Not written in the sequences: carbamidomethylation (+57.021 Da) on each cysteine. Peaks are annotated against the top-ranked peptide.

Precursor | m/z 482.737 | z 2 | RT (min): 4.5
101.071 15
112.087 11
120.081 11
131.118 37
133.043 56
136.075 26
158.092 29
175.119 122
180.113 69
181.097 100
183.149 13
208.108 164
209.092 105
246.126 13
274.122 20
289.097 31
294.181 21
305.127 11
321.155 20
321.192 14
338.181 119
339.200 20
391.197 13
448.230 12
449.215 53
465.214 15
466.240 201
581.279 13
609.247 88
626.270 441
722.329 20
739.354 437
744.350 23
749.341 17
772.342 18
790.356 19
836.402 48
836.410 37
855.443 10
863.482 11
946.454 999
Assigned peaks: y1 at 175.119; y2 at 338.181; y3 at 466.240; y4 at 626.270; y5 at 739.354; y6 at 836.410; b3 at 339.200; b6 at 790.356; y1-NH3 at 158.092; y2-NH3 at 321.155; y3-H2O at 448.230; y3-NH3 at 449.215; y4-NH3 at 609.247; y4-NH3(2+) at 305.127; y5-NH3 at 722.329; b2-H2O at 208.108; b2-NH3 at 209.092; b3-H2O at 321.192; b6-H2O at 772.342; a1 at 101.071; int. LC-CO at 246.126; int. LC at 274.122; int. CQ at 289.097; imm(R-NH3) at 112.087; imm(C(cam)) at 133.043; imm(Y) at 136.075
Rank 1: QPLCQYR (confidence 99%)
Modified residues: only the fixed ones
Formula: C41H65N13O12S
Calculated monoisotopic mass: 963.4596 Da
Cleavages seen: 6 of 6
Neutral mass: 963.459 Da
Residues whose order the peaks leave open: none

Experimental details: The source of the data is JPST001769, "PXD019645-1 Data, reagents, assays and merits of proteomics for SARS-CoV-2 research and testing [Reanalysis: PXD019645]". The digesting enzyme was trypsin. The instrument used was Orbitrap Fusion Lumos.